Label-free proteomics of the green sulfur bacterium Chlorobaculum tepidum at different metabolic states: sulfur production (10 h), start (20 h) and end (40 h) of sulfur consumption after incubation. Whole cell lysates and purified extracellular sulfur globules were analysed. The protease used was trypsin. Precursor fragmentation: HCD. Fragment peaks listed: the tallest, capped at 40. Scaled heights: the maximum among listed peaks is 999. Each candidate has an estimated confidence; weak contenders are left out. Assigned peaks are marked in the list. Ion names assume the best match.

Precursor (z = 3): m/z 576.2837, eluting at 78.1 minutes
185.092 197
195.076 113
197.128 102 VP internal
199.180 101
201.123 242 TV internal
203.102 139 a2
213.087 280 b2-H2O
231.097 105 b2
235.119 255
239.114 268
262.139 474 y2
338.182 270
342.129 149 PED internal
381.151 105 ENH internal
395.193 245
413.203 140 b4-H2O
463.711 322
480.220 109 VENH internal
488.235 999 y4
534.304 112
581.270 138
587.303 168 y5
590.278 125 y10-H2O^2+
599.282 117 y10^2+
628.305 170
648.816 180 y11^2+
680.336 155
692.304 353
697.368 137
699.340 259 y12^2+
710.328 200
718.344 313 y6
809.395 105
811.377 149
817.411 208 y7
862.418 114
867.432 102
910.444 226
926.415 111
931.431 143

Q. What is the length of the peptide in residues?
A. Length: 15 residues.

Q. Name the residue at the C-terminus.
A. K = lysine.

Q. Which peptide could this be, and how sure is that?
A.
  ETVTVENHVMVPEDK | almost certain